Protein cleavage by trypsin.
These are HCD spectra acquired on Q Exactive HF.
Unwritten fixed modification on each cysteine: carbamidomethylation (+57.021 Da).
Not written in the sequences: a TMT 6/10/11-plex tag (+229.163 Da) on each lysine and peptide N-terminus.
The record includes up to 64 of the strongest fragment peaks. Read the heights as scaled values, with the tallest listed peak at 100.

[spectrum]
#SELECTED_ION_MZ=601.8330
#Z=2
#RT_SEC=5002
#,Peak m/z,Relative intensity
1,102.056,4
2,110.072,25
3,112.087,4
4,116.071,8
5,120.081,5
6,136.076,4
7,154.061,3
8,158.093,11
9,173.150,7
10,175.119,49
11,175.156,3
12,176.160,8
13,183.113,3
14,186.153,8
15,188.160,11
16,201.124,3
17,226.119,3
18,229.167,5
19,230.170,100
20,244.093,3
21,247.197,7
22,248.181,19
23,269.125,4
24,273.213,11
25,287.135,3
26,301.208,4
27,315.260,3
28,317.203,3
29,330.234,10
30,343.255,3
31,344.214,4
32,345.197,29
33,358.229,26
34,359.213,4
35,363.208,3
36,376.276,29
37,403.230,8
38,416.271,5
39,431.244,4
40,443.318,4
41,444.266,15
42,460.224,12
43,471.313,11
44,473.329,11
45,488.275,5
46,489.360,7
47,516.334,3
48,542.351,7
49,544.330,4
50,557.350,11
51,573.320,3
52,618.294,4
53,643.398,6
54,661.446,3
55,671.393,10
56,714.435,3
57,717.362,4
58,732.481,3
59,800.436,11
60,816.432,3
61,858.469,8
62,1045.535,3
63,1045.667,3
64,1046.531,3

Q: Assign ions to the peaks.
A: 175.12: y1, 403.23: y3, 858.47: y7, 345.20: b1, 444.27: b2, 557.35: b3, 671.39: b4, 800.44: b5, 158.09: y1-NH3, 287.14: y2-NH3, 317.20: a1, 416.27: a2, 643.40: a4, 102.06: immonium E, 112.09: immonium R-NH3, 230.17: cleaved tag

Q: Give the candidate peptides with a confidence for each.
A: DVLNEVER
How sure: 0.99

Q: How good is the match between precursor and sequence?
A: Calculation gives m/z 601.8326, hence an error of +0.7 ppm.

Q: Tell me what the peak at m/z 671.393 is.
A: Identity of m/z 671.393: b4 - the first 4 residues (DVLN), charge 1+.

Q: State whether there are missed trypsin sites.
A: No.